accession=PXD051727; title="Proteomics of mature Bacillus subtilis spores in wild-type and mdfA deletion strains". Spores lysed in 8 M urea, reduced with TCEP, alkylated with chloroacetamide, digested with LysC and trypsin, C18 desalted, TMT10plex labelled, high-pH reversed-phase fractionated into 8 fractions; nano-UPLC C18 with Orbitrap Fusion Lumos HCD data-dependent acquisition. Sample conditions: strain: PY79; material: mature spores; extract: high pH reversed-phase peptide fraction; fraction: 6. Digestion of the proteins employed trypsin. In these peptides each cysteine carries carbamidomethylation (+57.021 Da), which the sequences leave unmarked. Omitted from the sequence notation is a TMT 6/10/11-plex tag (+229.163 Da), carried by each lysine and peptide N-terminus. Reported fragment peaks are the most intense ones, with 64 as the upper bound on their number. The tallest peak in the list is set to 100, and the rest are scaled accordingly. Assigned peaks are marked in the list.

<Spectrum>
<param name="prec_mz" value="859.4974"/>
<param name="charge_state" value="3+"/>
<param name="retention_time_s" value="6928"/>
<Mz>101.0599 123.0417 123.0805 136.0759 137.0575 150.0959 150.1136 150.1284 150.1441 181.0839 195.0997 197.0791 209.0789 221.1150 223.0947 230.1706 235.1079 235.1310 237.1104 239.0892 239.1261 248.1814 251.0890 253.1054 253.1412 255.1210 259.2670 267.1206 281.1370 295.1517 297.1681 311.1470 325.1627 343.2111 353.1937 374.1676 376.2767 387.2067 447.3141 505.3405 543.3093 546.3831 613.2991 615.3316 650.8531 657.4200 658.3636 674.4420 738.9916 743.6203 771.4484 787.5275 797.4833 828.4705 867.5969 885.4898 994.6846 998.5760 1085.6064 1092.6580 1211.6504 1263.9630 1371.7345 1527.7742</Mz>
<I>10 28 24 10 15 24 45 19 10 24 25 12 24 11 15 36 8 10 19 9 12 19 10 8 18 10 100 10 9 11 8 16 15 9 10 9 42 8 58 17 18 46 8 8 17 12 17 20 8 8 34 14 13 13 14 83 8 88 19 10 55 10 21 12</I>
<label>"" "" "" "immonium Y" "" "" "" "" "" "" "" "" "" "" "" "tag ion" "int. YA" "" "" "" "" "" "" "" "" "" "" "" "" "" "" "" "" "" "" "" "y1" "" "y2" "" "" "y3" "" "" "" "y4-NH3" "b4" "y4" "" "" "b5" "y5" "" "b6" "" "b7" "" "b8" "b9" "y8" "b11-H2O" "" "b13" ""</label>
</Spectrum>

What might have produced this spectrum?
EEGILGGISSGAAIYAALQVAK
Confidence in the match: very strong

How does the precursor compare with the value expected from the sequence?
Expected m/z 859.4948; deviation +3.0 ppm.